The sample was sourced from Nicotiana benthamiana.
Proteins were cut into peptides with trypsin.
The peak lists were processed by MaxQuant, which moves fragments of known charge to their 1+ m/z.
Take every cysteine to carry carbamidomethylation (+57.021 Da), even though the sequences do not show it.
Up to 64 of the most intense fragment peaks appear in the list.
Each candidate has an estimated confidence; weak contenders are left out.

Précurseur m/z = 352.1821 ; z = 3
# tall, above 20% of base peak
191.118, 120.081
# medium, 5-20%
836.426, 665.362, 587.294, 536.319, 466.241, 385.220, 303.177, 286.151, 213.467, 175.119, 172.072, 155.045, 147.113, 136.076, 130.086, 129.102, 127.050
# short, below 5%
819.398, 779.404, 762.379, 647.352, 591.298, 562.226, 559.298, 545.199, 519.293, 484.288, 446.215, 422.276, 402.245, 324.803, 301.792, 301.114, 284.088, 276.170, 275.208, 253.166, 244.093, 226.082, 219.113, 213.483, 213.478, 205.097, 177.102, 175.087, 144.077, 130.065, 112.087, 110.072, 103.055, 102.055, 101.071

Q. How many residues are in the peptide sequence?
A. The peptide is 9 residues long.

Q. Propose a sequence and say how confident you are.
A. AFGNENFKK
Certainty: confident

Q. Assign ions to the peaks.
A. 102.055 [imm. E] | 120.081 [imm. F] | 129.102 [y1-18] | 130.086 [y1-17] | 144.077 [internal GN-28] | 147.113 [y1] | 172.072 [internal GN] | 177.102 [internal FG-28] | 191.118 [a2] | 205.097 [internal FG] | 219.113 [b2] | 226.082 [internal NE-18] | 244.093 [internal NE] | 275.208 [y2] | 276.170 [internal FK] | 301.114 [internal GNE] | 422.276 [y3] | 519.293 [y4-17] | 536.319 [y4] | 647.352 [y5-18] | 665.362 [y5] | 762.379 [y6-17] | 779.404 [y6] | 819.398 [y7-17] | 836.426 [y7]

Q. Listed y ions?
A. y1, y2, y3, y4, y5, y6 and y7.

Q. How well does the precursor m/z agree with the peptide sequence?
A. Since the calculated m/z is 352.1821, the error works out to +0.1 ppm.

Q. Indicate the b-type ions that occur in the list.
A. b2.

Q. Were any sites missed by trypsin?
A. 1, namely after K8.